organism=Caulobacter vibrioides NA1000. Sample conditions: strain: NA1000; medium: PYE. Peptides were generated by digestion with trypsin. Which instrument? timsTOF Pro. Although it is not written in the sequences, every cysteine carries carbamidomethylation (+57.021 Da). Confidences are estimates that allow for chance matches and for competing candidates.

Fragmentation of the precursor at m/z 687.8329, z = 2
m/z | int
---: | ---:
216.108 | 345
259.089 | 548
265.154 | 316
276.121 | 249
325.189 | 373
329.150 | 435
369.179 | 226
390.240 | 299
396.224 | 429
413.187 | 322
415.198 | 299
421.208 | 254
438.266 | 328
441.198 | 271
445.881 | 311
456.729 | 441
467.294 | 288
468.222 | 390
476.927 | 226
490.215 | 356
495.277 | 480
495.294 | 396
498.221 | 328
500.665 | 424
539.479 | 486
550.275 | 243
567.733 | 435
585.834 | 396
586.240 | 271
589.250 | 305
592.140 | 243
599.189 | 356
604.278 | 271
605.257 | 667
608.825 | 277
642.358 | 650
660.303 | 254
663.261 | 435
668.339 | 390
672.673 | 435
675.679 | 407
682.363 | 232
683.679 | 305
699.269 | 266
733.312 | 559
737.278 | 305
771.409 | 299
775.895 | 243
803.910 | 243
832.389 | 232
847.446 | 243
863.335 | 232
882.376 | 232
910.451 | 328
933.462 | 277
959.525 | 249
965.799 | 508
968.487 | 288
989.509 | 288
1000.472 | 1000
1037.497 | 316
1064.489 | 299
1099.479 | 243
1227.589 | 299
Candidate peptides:
1. GPIQVFEGGDVQE | confident, 99%
Modifications: none; Formula: C60H91N15O22; Calculated monoisotopic mass: 1373.6463 Da; Error: +3.6 ppm; Intensity explained: 24%; Bond coverage: 8 of 12; Protein: Methylcrotonyl-CoA carboxylase biotin-containing subunit (CCNA_02250, A0A0H3C9X8); Species: Caulobacter vibrioides; Order taken from the database: G1-Q4
Matched peaks: 276.121 [y2], 490.215 [y4], 733.312 [y7], 396.224 [b4], 495.294 [b5], 642.358 [b6], 771.409 [b7], 1000.472 [b10], 1227.589 [b12], 259.089 [y2-NH3], 586.240 [y6-H2O], 863.335 [y8-NH3]